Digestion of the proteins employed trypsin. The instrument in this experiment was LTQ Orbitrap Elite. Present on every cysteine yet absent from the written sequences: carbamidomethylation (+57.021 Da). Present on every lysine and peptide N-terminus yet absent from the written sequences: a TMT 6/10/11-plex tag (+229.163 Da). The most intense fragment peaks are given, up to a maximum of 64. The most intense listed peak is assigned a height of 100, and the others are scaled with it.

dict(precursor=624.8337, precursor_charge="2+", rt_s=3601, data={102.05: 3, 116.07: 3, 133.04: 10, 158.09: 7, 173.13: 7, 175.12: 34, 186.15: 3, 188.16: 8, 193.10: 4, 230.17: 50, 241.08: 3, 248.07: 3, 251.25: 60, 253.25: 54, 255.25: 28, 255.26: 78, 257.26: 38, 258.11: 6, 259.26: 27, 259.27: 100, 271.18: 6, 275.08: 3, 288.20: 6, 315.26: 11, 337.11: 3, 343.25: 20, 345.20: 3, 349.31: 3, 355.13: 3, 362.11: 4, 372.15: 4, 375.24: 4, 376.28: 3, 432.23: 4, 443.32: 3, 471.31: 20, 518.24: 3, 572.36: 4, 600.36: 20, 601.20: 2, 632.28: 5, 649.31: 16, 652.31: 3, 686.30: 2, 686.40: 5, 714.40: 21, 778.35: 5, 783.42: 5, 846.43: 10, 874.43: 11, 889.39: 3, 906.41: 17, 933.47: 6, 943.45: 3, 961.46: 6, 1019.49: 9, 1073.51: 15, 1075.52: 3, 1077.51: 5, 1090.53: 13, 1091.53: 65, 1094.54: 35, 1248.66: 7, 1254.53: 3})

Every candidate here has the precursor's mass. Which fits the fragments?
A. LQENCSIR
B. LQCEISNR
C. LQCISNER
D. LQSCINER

Candidate A. b and y ions matched: 12 for A, 5 for B, 5 for C and 5 for D.

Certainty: 0.99
What each peak is:
- immonium E, 102.05
- immonium C(cam), 133.04
- y1-NH3, 158.09
- y1, 175.12
- intact tag, 230.17
- y2-NH3, 271.18
- y2, 288.20
- a1, 315.26
- b1, 343.25
- internal-NCS, 362.11
- internal-QEN, 372.15
- y3, 375.24
- a2, 443.32
- b2, 471.31
- y4-NH3, 518.24
- a3, 572.36
- b3, 600.36
- y5-NH3, 632.28
- y5, 649.31
- a4, 686.40
- b4, 714.40
- y6, 778.35
- a5, 846.43
- b5, 874.43
- y7-NH3, 889.39
- y7, 906.41
- a6, 933.47
- b6-H2O, 943.45
- b6, 961.46
- precursor, 1248.66